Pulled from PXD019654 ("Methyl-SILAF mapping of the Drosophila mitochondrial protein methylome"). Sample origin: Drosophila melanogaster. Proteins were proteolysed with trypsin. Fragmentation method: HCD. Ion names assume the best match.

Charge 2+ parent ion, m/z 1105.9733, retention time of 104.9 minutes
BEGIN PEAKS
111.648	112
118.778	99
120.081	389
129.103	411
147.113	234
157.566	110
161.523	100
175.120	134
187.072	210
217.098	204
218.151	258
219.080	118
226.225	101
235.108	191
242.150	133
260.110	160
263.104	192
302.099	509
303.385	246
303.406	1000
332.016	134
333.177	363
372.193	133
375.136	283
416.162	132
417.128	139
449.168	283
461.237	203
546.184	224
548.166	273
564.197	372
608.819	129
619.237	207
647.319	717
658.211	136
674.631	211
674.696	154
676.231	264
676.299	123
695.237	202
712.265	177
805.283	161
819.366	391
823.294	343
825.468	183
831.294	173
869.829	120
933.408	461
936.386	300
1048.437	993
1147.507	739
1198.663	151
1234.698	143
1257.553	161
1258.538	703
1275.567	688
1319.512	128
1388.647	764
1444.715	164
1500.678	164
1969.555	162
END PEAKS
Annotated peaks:
| m/z | ion |
|---|---|
| 147.11 | y(1) +K |
| 218.15 | y(2) +A |
| 333.18 | y(3) +D |
| 461.24 | y(4) +Q |
| 647.32 | y(5) +W |
| 819.37 | y(7) +GD |
| 933.41 | y(8) +N |
| 1048.44 | y(9) +D |
| 1147.51 | y(10) +V |
| 1275.57 | y(11) +Q |
| 1388.65 | y(12) +I |
| 263.10 | b(2) +FD |
| 449.17 | b(4) +GE |
| 564.20 | b(5) +D |
| 695.24 | b(6) +M |
| 823.29 | b(7) +Q |
| 936.39 | b(8) +I |
| 129.10 | y(1)-H2O |
| 1257.55 | y(11)-H2O |
| 1258.54 | y(11)-NH3 |
| 546.18 | b(5)-H2O |
| 805.28 | b(7)-H2O |
| 235.11 | a(2) |
| 187.07 | internal-GE |
| 242.15 | internal-QI |
| 260.11 | internal-MQ |
| 302.10 | internal-DGE |
| 375.14 | internal-DMQ |
| 417.13 | internal-DGED |
| 120.08 | F immonium |
Suggested sequence: FDGEDMQIQVDNGDWQDAK
Confidence: almost certain
Formula: C93H135N25O36S
Mass error: +4.4 ppm
Matched intensity: 66%
Bond coverage: 15 of 18
From protein: GM14617p (Mccc1, Q9V9T5)
Organism: Drosophila melanogaster